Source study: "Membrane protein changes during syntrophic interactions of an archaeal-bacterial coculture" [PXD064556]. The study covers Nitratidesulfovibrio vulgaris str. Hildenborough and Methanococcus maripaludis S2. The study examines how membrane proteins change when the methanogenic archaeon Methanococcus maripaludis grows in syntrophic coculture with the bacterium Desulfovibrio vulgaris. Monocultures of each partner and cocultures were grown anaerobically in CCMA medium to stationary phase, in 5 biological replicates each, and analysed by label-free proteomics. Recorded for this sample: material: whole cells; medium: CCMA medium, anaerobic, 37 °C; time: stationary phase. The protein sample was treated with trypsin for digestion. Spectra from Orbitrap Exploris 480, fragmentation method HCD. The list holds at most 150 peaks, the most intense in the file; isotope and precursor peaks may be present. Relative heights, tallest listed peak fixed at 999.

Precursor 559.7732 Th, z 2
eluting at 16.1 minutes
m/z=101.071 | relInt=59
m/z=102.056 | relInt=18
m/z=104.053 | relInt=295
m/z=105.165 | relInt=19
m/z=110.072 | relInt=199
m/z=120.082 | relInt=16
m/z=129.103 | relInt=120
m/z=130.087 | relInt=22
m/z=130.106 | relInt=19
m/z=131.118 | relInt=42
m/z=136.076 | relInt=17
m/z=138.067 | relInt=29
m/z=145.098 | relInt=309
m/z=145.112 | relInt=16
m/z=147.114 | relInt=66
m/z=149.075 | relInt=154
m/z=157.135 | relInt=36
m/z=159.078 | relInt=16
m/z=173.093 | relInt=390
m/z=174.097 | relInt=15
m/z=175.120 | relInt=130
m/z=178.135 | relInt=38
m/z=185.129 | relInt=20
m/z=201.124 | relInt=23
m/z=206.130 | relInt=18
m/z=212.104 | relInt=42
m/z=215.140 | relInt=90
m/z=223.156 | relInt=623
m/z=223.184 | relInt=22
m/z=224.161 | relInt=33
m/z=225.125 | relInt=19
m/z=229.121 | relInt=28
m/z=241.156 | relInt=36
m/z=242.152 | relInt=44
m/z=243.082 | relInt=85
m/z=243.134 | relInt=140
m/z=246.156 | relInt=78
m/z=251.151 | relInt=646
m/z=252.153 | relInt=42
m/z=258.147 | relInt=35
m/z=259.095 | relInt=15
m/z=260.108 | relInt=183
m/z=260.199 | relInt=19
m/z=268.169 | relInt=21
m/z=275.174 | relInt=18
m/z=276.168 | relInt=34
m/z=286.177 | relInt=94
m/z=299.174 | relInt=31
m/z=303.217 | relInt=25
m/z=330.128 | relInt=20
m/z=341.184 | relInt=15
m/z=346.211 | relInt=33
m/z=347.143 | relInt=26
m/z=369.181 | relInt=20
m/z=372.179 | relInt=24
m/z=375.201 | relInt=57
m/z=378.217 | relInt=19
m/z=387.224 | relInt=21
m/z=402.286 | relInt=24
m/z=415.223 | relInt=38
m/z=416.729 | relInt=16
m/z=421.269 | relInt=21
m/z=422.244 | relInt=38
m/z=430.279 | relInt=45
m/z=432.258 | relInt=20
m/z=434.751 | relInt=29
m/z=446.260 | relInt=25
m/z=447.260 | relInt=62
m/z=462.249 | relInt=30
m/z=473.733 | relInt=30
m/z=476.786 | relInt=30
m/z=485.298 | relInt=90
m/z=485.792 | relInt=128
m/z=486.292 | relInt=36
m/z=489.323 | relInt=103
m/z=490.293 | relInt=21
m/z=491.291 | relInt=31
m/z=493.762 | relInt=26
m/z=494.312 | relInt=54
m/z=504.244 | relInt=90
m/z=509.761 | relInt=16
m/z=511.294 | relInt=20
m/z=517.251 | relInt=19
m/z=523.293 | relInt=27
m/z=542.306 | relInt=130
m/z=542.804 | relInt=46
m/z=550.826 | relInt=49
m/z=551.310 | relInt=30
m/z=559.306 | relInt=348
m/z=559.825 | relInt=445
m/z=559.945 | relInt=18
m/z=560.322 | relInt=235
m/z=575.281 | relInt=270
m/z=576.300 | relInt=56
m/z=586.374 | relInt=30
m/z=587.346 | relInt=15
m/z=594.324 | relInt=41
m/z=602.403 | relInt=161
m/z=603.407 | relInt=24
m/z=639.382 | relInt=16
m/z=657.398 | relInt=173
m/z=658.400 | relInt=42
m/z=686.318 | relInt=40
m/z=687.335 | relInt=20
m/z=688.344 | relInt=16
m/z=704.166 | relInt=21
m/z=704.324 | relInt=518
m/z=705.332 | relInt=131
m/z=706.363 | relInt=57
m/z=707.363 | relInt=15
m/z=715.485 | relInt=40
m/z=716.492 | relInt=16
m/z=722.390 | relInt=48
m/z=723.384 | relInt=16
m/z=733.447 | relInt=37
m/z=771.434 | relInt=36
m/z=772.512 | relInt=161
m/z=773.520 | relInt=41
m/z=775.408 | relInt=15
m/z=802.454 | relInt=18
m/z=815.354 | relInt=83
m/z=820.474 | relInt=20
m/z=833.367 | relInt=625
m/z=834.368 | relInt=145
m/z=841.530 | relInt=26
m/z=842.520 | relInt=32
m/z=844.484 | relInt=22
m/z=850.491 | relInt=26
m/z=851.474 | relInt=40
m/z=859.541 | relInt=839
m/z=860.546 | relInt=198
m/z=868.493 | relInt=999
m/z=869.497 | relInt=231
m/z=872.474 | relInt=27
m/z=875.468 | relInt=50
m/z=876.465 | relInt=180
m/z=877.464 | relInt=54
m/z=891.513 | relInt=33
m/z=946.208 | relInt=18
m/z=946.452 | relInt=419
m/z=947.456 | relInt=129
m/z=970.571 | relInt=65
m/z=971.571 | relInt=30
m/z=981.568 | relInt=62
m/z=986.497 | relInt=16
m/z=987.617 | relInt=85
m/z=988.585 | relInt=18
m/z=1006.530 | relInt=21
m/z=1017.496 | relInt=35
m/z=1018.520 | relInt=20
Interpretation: TALEEAEEAR, 0.99
Formula: C45H75N13O20
Intensity explained: 27%
Bonds covered: 9 of 9
Organism: Nitratidesulfovibrio vulgaris
Precursor neutral mass: 1117.532 Da
Order not fixed by the main ion series: none
Ions assigned: y(1) (175.120), y(2) (246.156), y(3) (375.201), y(4) (504.244), y(5) (575.281), y(6) (704.324), y(7) (833.367), y(8) (946.452), y(8) 2+ (473.733), y(9) (1017.496), b(2) (173.093), b(3) (286.177), b(4) (415.223), y(6)-H2O (686.318), y(7)-H2O (815.354), b(3)-H2O (268.169), a(2) (145.098), a(4) (387.224), LEE internal (372.179), imm E (102.056), b(2) isotope (174.097), y(6) isotope (705.332), y(7) isotope (834.368), y(8) isotope (947.456)
Probable second peptide in the scan: HLPNPLTAQK (2+, m/z 559.82): y(1) (147.114), b(2) (251.151), y(2) (275.174), y(3) (346.211), y(4) (447.260), b(4) (462.249), y(6) (657.398), y(8) (868.493)